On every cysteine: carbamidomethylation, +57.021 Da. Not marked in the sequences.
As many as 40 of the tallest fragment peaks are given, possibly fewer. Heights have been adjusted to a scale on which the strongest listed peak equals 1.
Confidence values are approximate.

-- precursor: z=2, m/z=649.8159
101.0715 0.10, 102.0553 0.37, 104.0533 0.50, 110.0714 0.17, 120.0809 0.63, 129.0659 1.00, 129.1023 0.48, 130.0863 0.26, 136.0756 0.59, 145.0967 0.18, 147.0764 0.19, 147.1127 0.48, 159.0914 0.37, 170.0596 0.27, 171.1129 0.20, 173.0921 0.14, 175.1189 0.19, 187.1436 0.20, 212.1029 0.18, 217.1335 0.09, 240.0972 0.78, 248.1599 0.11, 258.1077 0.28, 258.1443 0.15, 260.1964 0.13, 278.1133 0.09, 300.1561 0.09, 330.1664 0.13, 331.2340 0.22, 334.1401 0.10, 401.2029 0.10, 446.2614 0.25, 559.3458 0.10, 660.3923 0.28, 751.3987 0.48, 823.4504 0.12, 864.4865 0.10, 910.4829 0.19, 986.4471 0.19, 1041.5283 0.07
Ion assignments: 147.1127 is y1, 260.1964 is y2, 331.2340 is y3, 446.2614 is y4, 559.3458 is y5, 660.3923 is y6, 823.4504 is y7, 910.4829 is y8, 1041.5283 is y9, 258.1077 is b2, 129.1023 is y1-H2O, 130.0863 is y1-NH3, 240.0972 is b2-H2O, 102.0553 is a1, 300.1561 is int(IDA), 330.1664 is int(TID), 401.2029 is int(TIDA), 101.0715 is Q immonium, 104.0533 is M immonium, 136.0756 is Y immonium
Match: EQMSYTIDALK, probability 0.99
Modified residues: none; Share of listed intensity explained: 52%; Precursor neutral mass: 1297.617 Da; Stretches of unproven order: E1-Q2

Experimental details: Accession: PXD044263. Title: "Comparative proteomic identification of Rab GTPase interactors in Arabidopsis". This sample is of Arabidopsis thaliana origin. Liquid-grown seedling roots treated with NAA; DTSSP crosslinking, microsome solubilisation in CHAPS, anti-GFP magnetic bead co-IP; short SDS-PAGE, in-gel trypsin digestion; C18 nanoLC 60 min gradient, Q Exactive HF, top-12 HCD. Experimental condition: strain: Col-0; material: roots; treatment: naphthyl acetic acid; dose: 5 µM; time: 3 days after treatment (17 days growth); medium: 0.3x Murashige and Skoog, 1% sucrose, liquid; extract: anti-GFP co-immunoprecipitation of crosslinked microsomes. The peptides come from proteins digested with trypsin.